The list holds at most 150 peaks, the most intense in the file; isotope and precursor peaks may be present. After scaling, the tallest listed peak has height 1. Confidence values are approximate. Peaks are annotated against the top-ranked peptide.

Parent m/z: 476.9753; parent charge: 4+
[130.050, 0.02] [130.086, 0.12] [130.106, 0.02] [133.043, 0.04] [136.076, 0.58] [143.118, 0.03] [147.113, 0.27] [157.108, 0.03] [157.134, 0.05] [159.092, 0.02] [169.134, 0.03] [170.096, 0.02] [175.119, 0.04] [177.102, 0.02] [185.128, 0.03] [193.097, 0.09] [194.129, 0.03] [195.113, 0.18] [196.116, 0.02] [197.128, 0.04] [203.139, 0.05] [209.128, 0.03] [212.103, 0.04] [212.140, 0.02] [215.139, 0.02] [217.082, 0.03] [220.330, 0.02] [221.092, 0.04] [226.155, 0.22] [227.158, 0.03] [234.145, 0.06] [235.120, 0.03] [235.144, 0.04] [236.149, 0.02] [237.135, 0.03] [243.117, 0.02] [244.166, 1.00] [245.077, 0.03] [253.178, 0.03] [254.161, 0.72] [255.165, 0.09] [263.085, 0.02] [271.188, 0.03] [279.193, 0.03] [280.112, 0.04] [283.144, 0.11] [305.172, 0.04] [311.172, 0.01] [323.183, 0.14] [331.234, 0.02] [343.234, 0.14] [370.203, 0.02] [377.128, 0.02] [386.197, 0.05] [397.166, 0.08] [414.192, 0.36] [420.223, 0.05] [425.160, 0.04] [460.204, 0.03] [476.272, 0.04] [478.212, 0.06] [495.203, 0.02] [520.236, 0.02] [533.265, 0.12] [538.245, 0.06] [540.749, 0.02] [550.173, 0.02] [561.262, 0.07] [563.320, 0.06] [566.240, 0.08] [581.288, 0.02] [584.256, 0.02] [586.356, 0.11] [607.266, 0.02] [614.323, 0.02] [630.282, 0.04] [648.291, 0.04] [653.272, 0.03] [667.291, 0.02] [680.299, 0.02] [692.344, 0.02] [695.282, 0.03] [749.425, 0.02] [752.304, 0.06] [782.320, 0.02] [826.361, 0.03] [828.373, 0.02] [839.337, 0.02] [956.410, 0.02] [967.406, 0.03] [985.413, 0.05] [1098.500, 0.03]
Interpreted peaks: 147.113 (y1+ +K), 244.166 (y2+ +P), 343.234 (y3+ +V), 563.320 (y5+ +GY), 826.361 (y14++), 254.161 (b2+ +RP), 414.192 (b3+ +C[Carbamidomethyl]), 561.262 (b4+ +F), 648.291 (b5+ +S), 985.413 (b8+ +ALE[Cation:Al]), 1098.500 (b9+ +L), 607.266 (b10++ +D), 130.086 (y1-NH3+), 226.155 (y2-H2O+), 237.135 (b2-NH3+), 397.166 (b3-NH3+), 630.282 (b5-H2O+), 967.406 (b8-H2O+), 540.749 (b9-H2O++), 386.197 (a3+), 533.265 (a4+), 157.134 (AL-CO internal), 169.134 (VP-CO internal), 185.128 (AL internal), 193.097 (GY-CO internal), 197.128 (VP internal), 217.082 (DE-CO internal), 221.092 (GY internal), 245.077 (DE internal), 425.160 (SALE[Cation:Al] internal), 495.203 (LE[Cation:Al]LD internal), 133.043 (imm C(cam)), 136.076 (imm Y), 227.158 (y2-H2O+ 13C), 255.165 (b2+ 13C)
Match: RPC[Carbamidomethyl]FSALELDEGYVPK with an aluminium ion in place of three protons (+23.958 Da) (unlocalised) (90%)
Neutral mass: 1903.872 Da

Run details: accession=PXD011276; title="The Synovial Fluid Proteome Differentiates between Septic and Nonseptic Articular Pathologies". This sample is of Equus caballus origin. Sample details: material: synovial fluid; health: osteochondrosis; extract: ProteoMiner low-abundance protein enrichment, on-bead tryptic digest. Digested with trypsin. The instrument was Q Exactive.